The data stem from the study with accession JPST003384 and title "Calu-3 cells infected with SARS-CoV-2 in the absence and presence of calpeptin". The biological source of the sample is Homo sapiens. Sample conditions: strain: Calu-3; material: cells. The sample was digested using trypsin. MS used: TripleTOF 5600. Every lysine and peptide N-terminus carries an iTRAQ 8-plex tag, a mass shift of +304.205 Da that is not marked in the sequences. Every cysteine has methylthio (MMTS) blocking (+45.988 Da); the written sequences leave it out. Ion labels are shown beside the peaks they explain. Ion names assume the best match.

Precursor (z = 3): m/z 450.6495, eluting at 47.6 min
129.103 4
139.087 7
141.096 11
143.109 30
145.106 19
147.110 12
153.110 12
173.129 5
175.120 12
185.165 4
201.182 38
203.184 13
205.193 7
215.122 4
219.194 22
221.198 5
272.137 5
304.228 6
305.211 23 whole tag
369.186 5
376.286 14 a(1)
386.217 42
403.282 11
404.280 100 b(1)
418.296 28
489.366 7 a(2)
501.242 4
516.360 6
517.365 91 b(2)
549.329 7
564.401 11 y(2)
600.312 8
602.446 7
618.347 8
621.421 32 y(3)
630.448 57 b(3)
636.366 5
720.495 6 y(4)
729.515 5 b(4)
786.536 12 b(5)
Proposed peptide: VLLVGLK
Confidence in the match: 98%
Could also be: none
Molecular formula: C50[13C]14H116N14[15N]2O14; Precursor error: -0.0 ppm; Share of listed intensity explained: 51%; Bond coverage: 5 of 6; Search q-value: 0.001; Source protein: SUMO-activating enzyme subunit 1 (SAE1, Q9UBE0); Neutral mass: 1348.927 Da